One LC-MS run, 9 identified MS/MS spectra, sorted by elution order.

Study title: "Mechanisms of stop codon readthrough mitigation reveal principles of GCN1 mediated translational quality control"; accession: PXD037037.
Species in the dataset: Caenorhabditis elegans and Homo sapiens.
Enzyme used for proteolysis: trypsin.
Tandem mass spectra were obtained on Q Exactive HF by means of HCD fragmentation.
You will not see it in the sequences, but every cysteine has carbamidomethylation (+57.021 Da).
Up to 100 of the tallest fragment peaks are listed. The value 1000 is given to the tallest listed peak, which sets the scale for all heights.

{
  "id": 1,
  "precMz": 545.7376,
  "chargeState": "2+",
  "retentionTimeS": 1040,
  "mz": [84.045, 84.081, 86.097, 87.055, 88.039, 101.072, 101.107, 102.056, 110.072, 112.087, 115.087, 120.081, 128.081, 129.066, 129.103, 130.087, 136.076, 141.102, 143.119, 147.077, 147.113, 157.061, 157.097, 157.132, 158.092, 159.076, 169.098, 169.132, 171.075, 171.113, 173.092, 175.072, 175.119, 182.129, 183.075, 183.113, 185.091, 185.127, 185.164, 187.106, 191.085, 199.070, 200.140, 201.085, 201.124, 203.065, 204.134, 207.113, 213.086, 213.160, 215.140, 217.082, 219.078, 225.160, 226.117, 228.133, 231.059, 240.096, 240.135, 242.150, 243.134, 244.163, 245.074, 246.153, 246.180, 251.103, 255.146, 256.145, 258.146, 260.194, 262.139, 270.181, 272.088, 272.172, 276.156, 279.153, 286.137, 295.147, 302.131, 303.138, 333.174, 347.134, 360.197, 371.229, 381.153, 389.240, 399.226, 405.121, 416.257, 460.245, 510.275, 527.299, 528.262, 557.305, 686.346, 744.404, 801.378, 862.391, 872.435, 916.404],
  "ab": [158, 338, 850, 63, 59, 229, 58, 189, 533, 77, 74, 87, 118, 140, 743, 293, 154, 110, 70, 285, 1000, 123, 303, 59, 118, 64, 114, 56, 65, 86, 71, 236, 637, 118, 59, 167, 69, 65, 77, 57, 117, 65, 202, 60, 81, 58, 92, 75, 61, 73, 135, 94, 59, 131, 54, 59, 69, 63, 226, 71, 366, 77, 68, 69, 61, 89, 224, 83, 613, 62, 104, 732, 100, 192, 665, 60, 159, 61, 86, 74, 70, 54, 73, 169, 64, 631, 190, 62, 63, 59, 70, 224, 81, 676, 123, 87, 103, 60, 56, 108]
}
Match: SSDDEPSTPR, confident
Protein: Twitchin (unc-22, Q23551) | Measured neutral mass: 1089.461 Da | Residues the ladder does not order: S7-T8
Peaks accounted for:
- 84.045: imm(E-18)
- 88.039: imm(D)
- 102.056: imm(E)
- 112.087: imm(R-17)
- 147.077: a2
- 157.061: b2-18
- 158.092: y1-17
- 175.072: b2
- 175.119: y1
- 255.146: y2-17
- 272.088: b3-18
- 272.172: y2
- 279.153: y5(2+)
- 405.121: b4
- 460.245: y4
- 557.305: y5
- 686.346: y6
- 801.378: y7
- 916.404: y8

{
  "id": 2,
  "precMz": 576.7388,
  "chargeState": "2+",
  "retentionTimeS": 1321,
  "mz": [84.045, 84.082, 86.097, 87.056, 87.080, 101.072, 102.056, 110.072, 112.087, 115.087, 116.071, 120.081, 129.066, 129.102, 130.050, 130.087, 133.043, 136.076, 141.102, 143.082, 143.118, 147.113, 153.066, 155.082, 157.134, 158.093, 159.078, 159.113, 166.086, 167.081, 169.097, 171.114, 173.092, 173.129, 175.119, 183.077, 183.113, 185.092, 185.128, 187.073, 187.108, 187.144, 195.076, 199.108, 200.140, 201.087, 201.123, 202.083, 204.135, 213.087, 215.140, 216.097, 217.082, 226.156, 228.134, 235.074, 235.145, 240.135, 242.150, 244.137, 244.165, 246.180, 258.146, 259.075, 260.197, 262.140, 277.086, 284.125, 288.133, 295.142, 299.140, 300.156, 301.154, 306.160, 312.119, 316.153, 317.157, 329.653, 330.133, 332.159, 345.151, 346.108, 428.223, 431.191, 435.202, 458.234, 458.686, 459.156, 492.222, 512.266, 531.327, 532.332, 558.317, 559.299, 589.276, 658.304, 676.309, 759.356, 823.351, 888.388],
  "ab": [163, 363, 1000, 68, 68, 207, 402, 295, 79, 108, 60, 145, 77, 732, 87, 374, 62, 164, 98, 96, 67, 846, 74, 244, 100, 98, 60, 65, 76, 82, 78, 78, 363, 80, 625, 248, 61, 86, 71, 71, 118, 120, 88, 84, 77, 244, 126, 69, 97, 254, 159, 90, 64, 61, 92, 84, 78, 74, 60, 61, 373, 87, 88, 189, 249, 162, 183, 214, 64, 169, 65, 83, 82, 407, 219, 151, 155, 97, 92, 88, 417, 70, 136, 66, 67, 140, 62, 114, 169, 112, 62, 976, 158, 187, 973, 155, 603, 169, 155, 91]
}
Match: EAEM(ox)SPGEMR, confident
Protein: Large ribosomal subunit protein mL45 (mrpl-45, Q95Y71) | Measured neutral mass: 1151.463 Da | Residues the ladder does not order: E1-A2
Peaks accounted for:
- 84.045: imm(E-18)
- 102.056: a1
- 112.087: imm(R-17)
- 158.093: y1-17
- 173.092: a2
- 175.119: y1
- 183.077: b2-18
- 201.087: b2
- 284.125: int(PGE)
- 295.142: y5(2+)
- 306.160: y2
- 312.119: b3-18
- 329.653: y6-18(2+)
- 330.133: b3
- 435.202: y3
- 459.156: b4-18
- 492.222: y4
- 589.276: y5
- 658.304: y6-18
- 676.309: y6
- 823.351: y7
- 888.388: y8-64

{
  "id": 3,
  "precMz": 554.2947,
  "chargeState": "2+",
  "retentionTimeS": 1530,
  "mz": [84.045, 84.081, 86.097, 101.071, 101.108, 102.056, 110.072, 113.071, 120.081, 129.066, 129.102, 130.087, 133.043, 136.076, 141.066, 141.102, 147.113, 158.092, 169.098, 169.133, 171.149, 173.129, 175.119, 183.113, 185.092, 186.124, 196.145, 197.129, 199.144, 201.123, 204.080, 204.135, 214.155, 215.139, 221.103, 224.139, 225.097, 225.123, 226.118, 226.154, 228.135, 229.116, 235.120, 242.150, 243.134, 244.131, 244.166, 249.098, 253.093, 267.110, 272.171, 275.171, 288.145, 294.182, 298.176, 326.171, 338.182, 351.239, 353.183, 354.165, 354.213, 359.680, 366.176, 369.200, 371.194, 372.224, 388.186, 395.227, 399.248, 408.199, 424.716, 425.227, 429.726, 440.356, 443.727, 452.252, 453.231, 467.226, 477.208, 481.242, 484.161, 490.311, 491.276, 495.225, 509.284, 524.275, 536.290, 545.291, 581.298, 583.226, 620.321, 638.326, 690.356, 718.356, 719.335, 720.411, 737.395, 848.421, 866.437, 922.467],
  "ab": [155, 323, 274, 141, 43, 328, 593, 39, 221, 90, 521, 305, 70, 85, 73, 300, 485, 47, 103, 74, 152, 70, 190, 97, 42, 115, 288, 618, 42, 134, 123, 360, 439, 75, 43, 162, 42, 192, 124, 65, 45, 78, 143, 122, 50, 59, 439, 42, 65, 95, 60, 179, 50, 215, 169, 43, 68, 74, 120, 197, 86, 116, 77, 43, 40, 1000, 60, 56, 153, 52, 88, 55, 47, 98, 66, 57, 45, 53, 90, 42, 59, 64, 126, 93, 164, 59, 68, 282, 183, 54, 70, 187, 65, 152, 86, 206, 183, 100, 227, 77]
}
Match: QLEVEHPAGK, confident
Protein: T-complex protein 1 subunit alpha (cct-1, P41988) | Measured neutral mass: 1106.575 Da | Residues the ladder does not order: Q1-L2
Peaks accounted for:
- 84.045: imm(E-18)
- 84.081: imm(K-17)
- 86.097: imm(L/I)
- 101.071: a1
- 101.108: imm(K)
- 102.056: imm(E)
- 110.072: imm(H)
- 129.066: int(AG)
- 129.102: y1-18
- 130.087: y1-17
- 141.102: int(PA-28)
- 147.113: y1
- 169.098: int(PA)
- 186.124: y2-18
- 201.123: int(EV-28)
- 204.135: y2
- 214.155: a2
- 215.139: int(LE-28)
- 224.139: b2-18
- 225.123: b2-17
- 226.118: int(PAG)
- 229.116: int(EV)
- 235.120: int(HP)
- 242.150: b2
- 243.134: int(LE)
- 249.098: int(EH-18)
- 267.110: int(EH)
- 275.171: y3
- 353.183: b3-18
- 354.165: b3-17
- 354.213: y4-18
- 359.680: b6-18(2+)
- 366.176: int(VEH)
- 369.200: y7(2+)
- 371.194: b3
- 372.224: y4
- 424.716: y8-18(2+)
- 443.727: b8-18(2+)
- 452.252: b4-18
- 453.231: b4-17
- 481.242: b9(2+)
- 509.284: y5
- 545.291: precursor-18(2+)
- 581.298: b5-18
- 620.321: y6-18
- 638.326: y6
- 718.356: b6-18
- 719.335: b6-17
- 737.395: y7
- 848.421: y8-18
- 866.437: y8

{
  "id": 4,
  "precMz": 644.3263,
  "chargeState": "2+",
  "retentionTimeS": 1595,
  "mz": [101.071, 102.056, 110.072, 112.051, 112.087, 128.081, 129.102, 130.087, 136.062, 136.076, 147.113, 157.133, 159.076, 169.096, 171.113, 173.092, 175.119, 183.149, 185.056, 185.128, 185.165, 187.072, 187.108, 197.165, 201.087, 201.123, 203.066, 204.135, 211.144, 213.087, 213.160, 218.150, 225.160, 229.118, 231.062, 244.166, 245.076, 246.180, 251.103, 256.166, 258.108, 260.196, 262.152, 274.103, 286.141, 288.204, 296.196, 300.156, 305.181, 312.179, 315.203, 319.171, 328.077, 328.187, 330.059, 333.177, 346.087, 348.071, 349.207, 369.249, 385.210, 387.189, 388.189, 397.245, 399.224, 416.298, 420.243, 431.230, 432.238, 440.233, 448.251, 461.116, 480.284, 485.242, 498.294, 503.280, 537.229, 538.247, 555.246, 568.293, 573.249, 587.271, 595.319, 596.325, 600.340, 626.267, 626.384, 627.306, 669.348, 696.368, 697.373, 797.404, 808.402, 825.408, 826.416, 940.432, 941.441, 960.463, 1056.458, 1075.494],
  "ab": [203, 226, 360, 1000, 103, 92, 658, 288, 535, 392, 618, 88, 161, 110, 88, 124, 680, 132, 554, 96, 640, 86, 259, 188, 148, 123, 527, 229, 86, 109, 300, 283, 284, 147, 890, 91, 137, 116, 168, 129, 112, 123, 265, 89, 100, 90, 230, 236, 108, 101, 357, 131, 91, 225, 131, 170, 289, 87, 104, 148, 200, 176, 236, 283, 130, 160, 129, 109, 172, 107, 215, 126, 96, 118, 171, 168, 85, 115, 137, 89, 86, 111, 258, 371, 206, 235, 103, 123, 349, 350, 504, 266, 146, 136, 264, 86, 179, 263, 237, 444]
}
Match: VLDYQTQQHR, confident
Measured neutral mass: 1286.638 Da | Residues the ladder does not order: V1-L2
Peaks accounted for:
- 101.071: imm(Q)
- 110.072: imm(H)
- 112.087: imm(R-17)
- 136.076: imm(Y)
- 175.119: y1
- 185.165: a2
- 213.160: b2
- 312.179: y2
- 328.187: b3
- 440.233: y3
- 538.247: y8(2+)
- 568.293: y4
- 669.348: y5
- 797.404: y6
- 960.463: y7
- 1075.494: y8

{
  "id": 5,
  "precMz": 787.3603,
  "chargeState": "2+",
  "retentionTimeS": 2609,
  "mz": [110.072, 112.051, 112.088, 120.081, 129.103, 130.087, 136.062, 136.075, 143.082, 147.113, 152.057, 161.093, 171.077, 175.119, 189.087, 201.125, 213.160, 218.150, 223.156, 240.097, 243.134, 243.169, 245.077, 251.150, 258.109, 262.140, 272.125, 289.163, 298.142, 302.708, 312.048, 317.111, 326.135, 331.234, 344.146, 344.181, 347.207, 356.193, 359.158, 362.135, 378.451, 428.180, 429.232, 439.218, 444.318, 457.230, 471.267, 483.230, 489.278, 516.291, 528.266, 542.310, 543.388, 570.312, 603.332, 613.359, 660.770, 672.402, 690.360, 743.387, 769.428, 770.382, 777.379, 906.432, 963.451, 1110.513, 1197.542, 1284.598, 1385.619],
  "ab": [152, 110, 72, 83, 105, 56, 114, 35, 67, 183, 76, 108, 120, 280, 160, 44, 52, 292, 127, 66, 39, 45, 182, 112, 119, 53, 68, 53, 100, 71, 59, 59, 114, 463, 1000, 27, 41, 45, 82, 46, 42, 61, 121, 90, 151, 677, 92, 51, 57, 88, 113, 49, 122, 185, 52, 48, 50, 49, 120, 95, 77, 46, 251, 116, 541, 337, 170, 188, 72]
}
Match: TSTSSFGESSNSINR, confident
Protein: Protein Scribble homolog let-413 (let-413, O61967) | Measured neutral mass: 1572.706 Da | Residues the ladder does not order: T1-S2, S12-I13
Peaks accounted for:
- 112.088: imm(R-17)
- 120.081: imm(F)
- 161.093: a2
- 171.077: b2-18
- 175.119: y1
- 189.087: b2
- 262.140: a3
- 272.125: b3-18
- 289.163: y2
- 359.158: b4-18
- 471.267: y4-18
- 489.278: y4
- 603.332: y5
- 690.360: y6
- 777.379: y7
- 906.432: y8
- 963.451: y9
- 1110.513: y10
- 1197.542: y11
- 1284.598: y12
- 1385.619: y13

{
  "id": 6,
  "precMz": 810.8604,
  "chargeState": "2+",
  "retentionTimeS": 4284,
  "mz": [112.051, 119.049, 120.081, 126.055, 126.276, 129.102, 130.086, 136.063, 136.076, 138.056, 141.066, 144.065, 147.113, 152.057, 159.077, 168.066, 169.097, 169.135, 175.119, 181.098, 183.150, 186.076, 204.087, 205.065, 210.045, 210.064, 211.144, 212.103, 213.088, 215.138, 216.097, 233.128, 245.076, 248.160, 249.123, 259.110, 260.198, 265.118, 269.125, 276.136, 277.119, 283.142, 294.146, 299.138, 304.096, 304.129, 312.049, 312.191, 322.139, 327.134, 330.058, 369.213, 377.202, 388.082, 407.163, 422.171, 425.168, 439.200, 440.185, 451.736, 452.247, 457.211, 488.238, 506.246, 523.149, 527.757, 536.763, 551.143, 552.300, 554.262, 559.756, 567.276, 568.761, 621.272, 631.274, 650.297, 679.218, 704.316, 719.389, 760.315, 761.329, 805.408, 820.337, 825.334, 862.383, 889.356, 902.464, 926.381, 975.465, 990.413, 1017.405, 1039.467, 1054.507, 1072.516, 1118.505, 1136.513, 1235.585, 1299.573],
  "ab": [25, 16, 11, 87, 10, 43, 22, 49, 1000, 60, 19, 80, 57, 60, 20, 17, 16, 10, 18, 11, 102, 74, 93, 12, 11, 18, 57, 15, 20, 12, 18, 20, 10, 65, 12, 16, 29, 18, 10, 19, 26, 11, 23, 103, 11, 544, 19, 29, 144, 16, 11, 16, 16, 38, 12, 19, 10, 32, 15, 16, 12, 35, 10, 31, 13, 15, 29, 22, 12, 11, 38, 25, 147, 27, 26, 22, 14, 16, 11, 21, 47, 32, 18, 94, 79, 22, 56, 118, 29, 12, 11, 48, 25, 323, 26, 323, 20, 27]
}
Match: GTYYPLTGM(ox)DEETK, confident
Protein: Probable arginine kinase ZC434.8 (ZC434.8, Q27535) | Measured neutral mass: 1619.706 Da | Residues the ladder does not order: G1-T2, G8-M9
Peaks accounted for:
- 129.102: y1-18
- 130.086: y1-17
- 136.076: imm(Y)
- 141.066: b2-18
- 147.113: y1
- 159.077: b2
- 183.150: int(PL-28)
- 205.065: int(GM(ox))
- 211.144: int(PL)
- 215.138: int(LT)
- 245.076: int(DE)
- 248.160: y2
- 265.118: int(TY)
- 294.146: a3
- 299.138: int(YY-28)
- 304.129: b3-18
- 312.191: int(PLT)
- 322.139: b3
- 327.134: int(YY)
- 369.213: int(PLTG)
- 377.202: y3
- 488.238: y4-18
- 506.246: y4
- 536.763: y10-64(2+)
- 559.756: y10-18(2+)
- 568.761: y10(2+)
- 621.272: y5
- 631.274: int(PLTGM(ox)D)
- 650.297: y11(2+)
- 761.329: y7-64
- 825.334: y7
- 862.383: y8-64
- 926.381: y8
- 975.465: y9-64
- 1039.467: y9
- 1072.516: y10-64
- 1118.505: y10-18
- 1136.513: y10
- 1235.585: y11-64
- 1299.573: y11

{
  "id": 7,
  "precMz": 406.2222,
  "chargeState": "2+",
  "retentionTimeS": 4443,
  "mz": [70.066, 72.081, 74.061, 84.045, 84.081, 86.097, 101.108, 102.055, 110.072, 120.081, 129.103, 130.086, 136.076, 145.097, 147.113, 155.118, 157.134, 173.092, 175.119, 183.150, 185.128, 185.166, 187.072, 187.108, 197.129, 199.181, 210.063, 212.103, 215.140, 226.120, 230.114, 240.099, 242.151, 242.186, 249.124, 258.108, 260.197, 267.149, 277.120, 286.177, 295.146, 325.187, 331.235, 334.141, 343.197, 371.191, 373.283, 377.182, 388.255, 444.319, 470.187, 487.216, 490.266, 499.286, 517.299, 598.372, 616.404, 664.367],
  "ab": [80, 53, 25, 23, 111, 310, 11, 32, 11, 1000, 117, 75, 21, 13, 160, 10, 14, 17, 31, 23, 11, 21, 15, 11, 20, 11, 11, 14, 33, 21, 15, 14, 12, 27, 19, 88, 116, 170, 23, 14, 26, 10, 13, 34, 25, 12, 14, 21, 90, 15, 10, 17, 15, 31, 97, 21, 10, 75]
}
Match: FFEGALK, confident
Protein: Innexin-2 (inx-2, Q9U3K5) | Measured neutral mass: 810.430 Da | Residues the ladder does not order: none
Peaks accounted for:
- 84.045: imm(E-18)
- 84.081: imm(K-17)
- 86.097: imm(L/I)
- 101.108: imm(K)
- 102.055: imm(E)
- 120.081: imm(F)
- 129.103: y1-18
- 130.086: y1-17
- 147.113: y1
- 157.134: int(AL-28)
- 185.128: int(AL)
- 187.072: int(EG)
- 240.099: int(EGA-18)
- 242.151: int(GAL)
- 242.186: y2-18
- 249.124: int(FE-28)
- 258.108: int(EGA)
- 260.197: y2
- 267.149: a2
- 277.120: int(FE)
- 295.146: b2
- 331.235: y3
- 334.141: int(FEG)
- 371.191: int(EGAL)
- 388.255: y4
- 499.286: y5-18
- 517.299: y5
- 664.367: y6

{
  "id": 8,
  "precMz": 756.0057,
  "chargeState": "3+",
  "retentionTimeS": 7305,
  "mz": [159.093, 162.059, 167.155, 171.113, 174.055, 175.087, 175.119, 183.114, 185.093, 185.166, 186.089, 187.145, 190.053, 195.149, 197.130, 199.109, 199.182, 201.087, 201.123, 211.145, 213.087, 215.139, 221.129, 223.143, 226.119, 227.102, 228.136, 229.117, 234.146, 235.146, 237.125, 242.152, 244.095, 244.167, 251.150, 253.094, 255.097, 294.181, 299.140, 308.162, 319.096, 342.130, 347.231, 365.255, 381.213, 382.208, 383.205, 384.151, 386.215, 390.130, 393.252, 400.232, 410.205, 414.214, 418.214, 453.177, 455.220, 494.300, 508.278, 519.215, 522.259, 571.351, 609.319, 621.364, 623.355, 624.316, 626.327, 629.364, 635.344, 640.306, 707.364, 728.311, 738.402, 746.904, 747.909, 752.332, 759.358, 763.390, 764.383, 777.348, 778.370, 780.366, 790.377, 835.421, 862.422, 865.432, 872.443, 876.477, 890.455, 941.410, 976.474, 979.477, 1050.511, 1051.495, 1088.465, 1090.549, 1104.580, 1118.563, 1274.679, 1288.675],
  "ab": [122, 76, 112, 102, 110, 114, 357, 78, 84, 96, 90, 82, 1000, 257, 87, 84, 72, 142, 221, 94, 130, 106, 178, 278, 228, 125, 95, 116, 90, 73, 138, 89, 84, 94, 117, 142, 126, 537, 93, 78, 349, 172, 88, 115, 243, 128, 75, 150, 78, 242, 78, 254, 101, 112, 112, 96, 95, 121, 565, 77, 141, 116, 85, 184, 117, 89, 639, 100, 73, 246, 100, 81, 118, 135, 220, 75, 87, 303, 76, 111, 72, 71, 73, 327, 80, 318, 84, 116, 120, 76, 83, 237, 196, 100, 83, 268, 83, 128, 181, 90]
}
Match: (ac)-M(ox)EAVAEHDFQAGSPDELSFK, fairly confident
Protein: Sex muscle abnormal protein 5 (sem-5, P29355) | Measured neutral mass: 2264.995 Da | Residues the ladder does not order: V4-Q10, G12-S13, P14-E16, F19-K20
Peaks accounted for:
- 162.059: a1
- 190.053: b1
- 242.152: int(AVA)
- 255.097: b2-64
- 294.181: y2
- 319.096: b2
- 342.130: int(PDE)
- 381.213: y3
- 390.130: b3
- 418.214: y7(2+)
- 453.177: int(AEHD)
- 494.300: y4
- 780.366: y14-18(2+)
- 835.421: y7
- 979.477: y9
- 1050.511: y10

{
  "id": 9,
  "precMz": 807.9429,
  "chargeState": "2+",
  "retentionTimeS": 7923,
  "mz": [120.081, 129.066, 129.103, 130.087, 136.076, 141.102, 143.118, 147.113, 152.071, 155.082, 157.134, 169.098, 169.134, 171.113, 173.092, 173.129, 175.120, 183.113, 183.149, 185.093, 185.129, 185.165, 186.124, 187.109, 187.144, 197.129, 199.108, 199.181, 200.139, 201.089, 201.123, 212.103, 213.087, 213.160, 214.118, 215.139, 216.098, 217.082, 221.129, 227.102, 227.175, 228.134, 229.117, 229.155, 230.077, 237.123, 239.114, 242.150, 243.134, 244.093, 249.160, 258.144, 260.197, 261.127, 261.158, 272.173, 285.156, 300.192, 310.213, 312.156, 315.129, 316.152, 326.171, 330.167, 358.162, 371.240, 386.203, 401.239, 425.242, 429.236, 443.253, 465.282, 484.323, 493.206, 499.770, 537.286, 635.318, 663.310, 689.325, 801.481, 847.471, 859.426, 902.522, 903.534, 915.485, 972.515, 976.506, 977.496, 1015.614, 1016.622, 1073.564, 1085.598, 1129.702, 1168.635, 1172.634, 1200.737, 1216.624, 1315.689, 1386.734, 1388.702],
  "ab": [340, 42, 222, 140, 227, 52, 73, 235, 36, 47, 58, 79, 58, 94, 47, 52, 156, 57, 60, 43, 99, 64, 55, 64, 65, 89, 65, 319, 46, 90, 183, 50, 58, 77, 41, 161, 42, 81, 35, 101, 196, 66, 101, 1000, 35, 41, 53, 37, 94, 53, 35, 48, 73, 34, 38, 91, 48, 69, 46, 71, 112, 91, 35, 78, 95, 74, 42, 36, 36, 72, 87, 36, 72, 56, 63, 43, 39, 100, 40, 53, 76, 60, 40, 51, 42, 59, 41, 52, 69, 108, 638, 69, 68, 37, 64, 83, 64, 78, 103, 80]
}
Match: ILTDVPEYAEIPVR, confident
Protein: Activating signal cointegrator 1 complex subunit 3 (CELE_Y54E2A.4, Q9XWI1) | Measured neutral mass: 1613.871 Da | Residues the ladder does not order: T3-D4, Y8-E10, P12-V13
Peaks accounted for:
- 136.076: imm(Y)
- 175.120: y1
- 199.181: a2
- 227.175: b2
- 310.213: b3-18
- 312.156: int(DVP)
- 316.152: int(TDV)
- 326.171: int(VPE)
- 330.167: int(LTD)
- 371.240: y3
- 425.242: b4-18
- 429.236: int(LTDV)
- 443.253: b4
- 484.323: y4
- 537.286: y9(2+)
- 847.471: y7
- 976.506: y8
- 1073.564: y9
- 1172.634: y10
- 1388.702: y12